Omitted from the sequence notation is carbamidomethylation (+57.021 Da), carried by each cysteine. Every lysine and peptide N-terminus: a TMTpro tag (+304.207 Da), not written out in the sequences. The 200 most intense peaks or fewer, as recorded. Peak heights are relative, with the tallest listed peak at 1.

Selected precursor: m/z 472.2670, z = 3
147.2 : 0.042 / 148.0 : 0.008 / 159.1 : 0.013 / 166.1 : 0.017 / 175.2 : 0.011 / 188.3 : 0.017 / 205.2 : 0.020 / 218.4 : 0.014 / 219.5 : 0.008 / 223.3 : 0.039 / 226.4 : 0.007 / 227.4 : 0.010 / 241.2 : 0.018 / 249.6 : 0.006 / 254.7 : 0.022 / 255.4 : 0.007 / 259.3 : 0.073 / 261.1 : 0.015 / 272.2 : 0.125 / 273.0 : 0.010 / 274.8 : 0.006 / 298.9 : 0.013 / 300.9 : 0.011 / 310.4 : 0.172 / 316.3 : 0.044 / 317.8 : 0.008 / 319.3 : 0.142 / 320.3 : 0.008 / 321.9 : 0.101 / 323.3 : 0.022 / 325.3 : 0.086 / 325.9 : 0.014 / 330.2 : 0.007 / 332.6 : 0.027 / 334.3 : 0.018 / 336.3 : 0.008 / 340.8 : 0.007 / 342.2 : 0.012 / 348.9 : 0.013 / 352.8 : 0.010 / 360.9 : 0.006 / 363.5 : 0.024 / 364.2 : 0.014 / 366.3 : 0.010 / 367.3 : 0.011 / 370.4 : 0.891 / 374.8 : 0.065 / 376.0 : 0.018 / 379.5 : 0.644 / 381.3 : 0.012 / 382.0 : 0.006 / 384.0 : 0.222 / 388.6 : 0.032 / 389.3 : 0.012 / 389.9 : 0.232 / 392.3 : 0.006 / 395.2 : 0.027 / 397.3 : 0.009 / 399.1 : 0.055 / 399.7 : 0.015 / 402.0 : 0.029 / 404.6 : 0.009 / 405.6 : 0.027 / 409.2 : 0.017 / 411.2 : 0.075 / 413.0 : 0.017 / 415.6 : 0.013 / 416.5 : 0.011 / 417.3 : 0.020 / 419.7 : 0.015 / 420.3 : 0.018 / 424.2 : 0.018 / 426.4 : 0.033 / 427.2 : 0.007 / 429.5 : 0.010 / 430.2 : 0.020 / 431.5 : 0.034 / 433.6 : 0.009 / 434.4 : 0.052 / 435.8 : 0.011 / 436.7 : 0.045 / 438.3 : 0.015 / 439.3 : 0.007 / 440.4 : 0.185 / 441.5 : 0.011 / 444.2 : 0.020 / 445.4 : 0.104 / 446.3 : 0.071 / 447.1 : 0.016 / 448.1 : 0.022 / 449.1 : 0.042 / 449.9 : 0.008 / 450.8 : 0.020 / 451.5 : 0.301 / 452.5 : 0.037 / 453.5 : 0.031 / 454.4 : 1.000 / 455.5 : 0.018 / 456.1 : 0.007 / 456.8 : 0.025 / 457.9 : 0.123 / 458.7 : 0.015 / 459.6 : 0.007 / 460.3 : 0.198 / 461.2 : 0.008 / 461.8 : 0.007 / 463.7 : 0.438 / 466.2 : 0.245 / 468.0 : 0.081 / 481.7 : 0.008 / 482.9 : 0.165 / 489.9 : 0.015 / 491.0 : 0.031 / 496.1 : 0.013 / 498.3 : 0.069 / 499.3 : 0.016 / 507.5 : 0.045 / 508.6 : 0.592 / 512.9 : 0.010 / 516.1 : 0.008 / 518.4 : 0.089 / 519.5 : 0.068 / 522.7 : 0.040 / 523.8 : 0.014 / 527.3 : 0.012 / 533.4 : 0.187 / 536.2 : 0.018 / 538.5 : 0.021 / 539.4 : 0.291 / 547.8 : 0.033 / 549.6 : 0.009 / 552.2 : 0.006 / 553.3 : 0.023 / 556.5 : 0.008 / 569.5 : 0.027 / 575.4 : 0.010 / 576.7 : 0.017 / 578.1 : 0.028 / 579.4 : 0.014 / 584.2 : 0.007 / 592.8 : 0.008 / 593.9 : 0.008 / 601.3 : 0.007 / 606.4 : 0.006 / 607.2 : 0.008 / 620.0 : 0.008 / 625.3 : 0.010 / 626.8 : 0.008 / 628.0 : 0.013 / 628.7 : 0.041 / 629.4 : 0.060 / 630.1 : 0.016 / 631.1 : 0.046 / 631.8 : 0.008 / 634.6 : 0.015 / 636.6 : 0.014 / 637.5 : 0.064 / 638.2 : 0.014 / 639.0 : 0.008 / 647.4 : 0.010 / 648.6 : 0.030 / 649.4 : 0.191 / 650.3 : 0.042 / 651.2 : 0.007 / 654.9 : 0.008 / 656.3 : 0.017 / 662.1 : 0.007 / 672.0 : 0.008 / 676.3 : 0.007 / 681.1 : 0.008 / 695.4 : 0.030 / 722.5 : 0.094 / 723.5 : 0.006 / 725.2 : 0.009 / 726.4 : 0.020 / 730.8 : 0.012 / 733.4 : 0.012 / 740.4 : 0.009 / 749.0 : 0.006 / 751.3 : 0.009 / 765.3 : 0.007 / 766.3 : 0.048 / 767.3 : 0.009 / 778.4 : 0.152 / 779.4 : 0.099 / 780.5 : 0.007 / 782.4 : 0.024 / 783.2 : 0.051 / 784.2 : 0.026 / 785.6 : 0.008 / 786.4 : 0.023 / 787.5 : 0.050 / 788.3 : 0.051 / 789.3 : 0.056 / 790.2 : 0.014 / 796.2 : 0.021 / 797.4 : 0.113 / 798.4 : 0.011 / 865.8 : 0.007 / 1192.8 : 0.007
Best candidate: NVMEEGK
Posterior probability: 0.99
Next best: none
Mods: only the fixed ones
Formula: C48[13C]14H105N11[15N]4O19S
Precursor mass error: +0.6 ppm
Cleavages seen: 5 of 6
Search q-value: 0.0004
From protein: Coatomer subunit beta' (COPB2, P35606)
Location: 834-840
Observed mass: 1413.779 Da
Explained peaks: 319.3 y3 2+, 325.3 b3 2+, 384.0 y4 2+, 389.9 b4 2+, 440.4 y5-H2O 2+, 445.4 b5-H2O 2+, 451.5 y1, 452.5 y1 13C, 454.4 b5 2+, 482.9 b6 2+, 508.6 y2, 518.4 b2, 637.5 y3, 649.4 b3, 650.3 b3 13C, 778.4 b4, 779.4 b4 13C

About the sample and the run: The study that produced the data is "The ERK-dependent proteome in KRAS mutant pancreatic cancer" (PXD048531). Source organism: Homo sapiens. Conditions of this sample: material: cultured cells; health: pancreatic ductal adenocarcinoma (KRAS mutant); extract: total peptides (global proteome); multiplexed conditions: SCH772984 1 uM vs vehicle (DMSO), 1 h and 24 h; fraction: 16. Enzyme used for proteolysis: trypsin. Data were collected with CID fragmentation on Orbitrap Fusion Lumos. Fragments were measured at unit resolution, so match them within 0.5 m/z.